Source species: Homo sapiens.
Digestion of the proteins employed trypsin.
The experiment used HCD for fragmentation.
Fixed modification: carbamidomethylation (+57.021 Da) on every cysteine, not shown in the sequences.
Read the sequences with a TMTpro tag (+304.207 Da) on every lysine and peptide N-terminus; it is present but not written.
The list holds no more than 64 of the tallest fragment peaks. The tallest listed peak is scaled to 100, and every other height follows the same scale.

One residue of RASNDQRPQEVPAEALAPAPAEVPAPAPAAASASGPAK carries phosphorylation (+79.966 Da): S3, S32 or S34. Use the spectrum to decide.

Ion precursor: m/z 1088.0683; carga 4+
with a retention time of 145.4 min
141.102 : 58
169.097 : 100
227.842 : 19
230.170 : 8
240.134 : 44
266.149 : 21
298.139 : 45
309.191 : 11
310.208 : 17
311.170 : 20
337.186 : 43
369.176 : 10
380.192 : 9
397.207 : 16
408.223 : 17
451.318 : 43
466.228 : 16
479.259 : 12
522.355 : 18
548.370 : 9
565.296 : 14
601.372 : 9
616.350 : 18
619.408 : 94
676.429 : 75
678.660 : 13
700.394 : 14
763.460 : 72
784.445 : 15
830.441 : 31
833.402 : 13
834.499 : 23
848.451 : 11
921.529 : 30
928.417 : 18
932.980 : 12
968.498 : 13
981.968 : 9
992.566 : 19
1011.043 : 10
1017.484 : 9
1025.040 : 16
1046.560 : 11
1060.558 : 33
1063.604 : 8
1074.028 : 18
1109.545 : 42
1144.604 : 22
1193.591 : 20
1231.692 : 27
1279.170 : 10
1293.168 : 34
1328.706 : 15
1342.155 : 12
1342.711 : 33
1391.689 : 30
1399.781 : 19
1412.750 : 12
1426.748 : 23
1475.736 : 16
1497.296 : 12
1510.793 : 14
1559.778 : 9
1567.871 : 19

Putting the modification on S3 matches y(7) at 921.529, b(17)++ at 1109.545 and b(23)++ at 1391.689; putting it on S32 does not. The fragment evidence, y(5) at 763.460, y(7) at 921.529 and b(17)++ at 1109.545, agrees with S3 but not with S34. The answer is S3, corresponding to RAS[+79.9663]NDQRPQEVPAEALAPAPAEVPAPAPAAASASGPAK.

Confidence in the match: 99%
Ions assigned: 141.102 [PA-CO internal] | 169.097 [PA internal] | 240.134 [APA internal] | 266.149 [PAP internal] | 298.139 [PAE internal] | 310.208 [y(3)++] | 311.170 [APAA internal] | 337.186 [APAP internal] | 369.176 [PAEA internal] | 397.207 [EVPA internal] | 408.223 [PAPAA internal] | 451.318 [y(1)] | 466.228 [PAPAE internal] | 479.259 [PAPAAA internal] | 522.355 [y(2)] | 565.296 [PAPAEV internal] | 601.372 [b(3)-H3PO4] | 616.350 [y(11)++] | 619.408 [y(3)] | 676.429 [y(4)] | 678.660 [b(15)+++] | 700.394 [y(13)++] | 763.460 [y(5)] | 784.445 [y(15)++] | 830.441 [b(5)-H3PO4] | 833.402 [b(11)++] | 834.499 [y(6)] | 921.529 [y(7)] | 928.417 [b(5)] | 932.980 [b(14)-H3PO4++] | 968.498 [b(15)-H3PO4++] | 981.968 [b(14)++] | 992.566 [y(8)] | 1017.484 [b(15)++] | 1025.040 [b(16)-H3PO4++] | 1060.558 [b(17)-H3PO4++] | 1063.604 [y(9)] | 1074.028 [b(16)++] | 1109.545 [b(17)++] | 1144.604 [b(19)-H3PO4++] | 1193.591 [b(19)++] | 1231.692 [y(11)] | 1293.168 [b(22)-H3PO4++] | 1342.155 [b(22)++] | 1391.689 [b(23)++] | 1399.781 [y(13)] | 1426.748 [b(25)-H3PO4++] | 1475.736 [b(25)++] | 1510.793 [b(27)-H3PO4++] | 1559.778 [b(27)++] | 1567.871 [y(15)]